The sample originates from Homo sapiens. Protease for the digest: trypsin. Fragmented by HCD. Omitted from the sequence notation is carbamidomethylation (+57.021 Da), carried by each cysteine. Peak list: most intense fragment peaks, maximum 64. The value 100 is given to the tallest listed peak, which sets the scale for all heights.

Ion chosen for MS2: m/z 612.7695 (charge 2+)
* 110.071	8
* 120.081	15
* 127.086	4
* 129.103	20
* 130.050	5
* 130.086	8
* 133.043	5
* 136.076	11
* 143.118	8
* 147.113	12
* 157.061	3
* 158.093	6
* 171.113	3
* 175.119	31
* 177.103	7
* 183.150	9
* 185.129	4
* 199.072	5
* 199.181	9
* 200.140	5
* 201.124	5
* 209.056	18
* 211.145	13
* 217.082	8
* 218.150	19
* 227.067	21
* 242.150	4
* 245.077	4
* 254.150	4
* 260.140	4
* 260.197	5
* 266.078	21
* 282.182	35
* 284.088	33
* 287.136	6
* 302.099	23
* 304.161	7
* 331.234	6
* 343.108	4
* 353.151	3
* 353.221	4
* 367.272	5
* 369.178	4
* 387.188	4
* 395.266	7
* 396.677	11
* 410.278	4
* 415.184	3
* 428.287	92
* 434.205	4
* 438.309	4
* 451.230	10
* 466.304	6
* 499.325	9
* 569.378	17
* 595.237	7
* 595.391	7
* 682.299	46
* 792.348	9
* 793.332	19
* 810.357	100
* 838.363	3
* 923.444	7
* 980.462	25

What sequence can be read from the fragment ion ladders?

In neutral form, the 2+ precursor at m/z 612.7695 has a mass of 1223.524 Da.

Series: y; read from: C-terminus; start: water plus a proton (19.018):
y1 175.119: +156.101 = R
y2 304.161: +129.042 = E
y3 451.230: +147.069 = F
y5 682.299: +231.069 = a gap that could be A + C(+57.02)
y6 810.357: +128.058 = Q
y7 923.444: +113.087 = L/I
y8 980.462: +57.018 = G
What remains between the final y ion and the whole peptide (MH+)? 244.07 = a gap that could be D + E, or M(+15.99) + P

b series, reading in from the N-terminus, initial value a proton (1.007):
b2 245.077: +244.070 = a gap that could be D + E, or M(+15.99) + P
b3 302.099: +57.022 = G
b4 415.184: +113.085 = L/I

That gives {244.070}GLQ{231.069}FER; these steps do not settle the rest. L is written for L/I.

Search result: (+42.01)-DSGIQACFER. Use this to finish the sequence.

The gap of 244.070 is (+42.01)-DS, calculated 244.070.
The gap of 231.069 is AC(+57.02), calculated 231.068.
The peptide's calculated mass is 1223.524 Da.

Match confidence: 99%
Matched peaks:
120.08 imm(F)
130.05 a1
133.04 imm(C(cam))
143.12 internal GI-CO
158.09 y1-NH3
171.11 internal GI
175.12 y1
217.08 a2
227.07 b2-H2O
242.15 internal IQ
245.08 b2
284.09 b3-H2O
287.14 y2-NH3
302.10 b3
304.16 y2
387.19 a4
396.68 y6-H2O^2
415.18 b4
434.21 y3-NH3
451.23 y3
682.30 y5
792.35 y6-H2O
793.33 y6-NH3
810.36 y6
923.44 y7
980.46 y8